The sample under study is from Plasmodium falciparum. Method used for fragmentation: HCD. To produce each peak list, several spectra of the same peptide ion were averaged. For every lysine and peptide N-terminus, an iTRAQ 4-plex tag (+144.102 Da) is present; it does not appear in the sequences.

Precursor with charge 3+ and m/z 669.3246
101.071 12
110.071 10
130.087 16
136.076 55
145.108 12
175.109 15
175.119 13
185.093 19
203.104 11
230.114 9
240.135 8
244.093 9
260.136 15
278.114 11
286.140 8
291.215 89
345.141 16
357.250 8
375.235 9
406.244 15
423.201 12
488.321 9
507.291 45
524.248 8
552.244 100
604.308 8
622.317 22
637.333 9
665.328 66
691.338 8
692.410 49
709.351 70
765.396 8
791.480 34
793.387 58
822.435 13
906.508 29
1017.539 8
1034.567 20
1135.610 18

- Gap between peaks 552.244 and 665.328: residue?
  The step is 113.084; leucine or isoleucine (L/I) has residue mass 113.084 and matches it.

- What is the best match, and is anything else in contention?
  DYEIQYNNLSDTDK, probability 99%

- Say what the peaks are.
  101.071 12 Q immonium
110.071 10 unassigned
130.087 16 unassigned
136.076 55 Y immonium
145.108 12 whole tag
175.109 15 unassigned
175.119 13 unassigned
185.093 19 unassigned
203.104 11 unassigned
230.114 9 unassigned
240.135 8 unassigned
244.093 9 unassigned
260.136 15 b1
278.114 11 internal-YN
286.140 8 unassigned
291.215 89 y1
345.141 16 unassigned
357.250 8 unassigned
375.235 9 unassigned
406.244 15 y2
423.201 12 b2
488.321 9 unassigned
507.291 45 y3
524.248 8 a3
552.244 100 b3
604.308 8 y4-18
622.317 22 y4
637.333 9 a4
665.328 66 b4
691.338 8 y5-18
692.410 49 unassigned
709.351 70 y5
765.396 8 a5
791.480 34 unassigned
793.387 58 b5
822.435 13 y6
906.508 29 unassigned
1017.539 8 unassigned
1034.567 20 unassigned
1135.610 18 unassigned

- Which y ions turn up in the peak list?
  y1, y2, y3, y4, y5 and y6.

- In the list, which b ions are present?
  b1, b2, b3, b4 and b5.

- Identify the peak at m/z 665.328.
  The annotation at m/z 665.328 is b4, which stands for the first 4 residues (DYEI), charge 1+.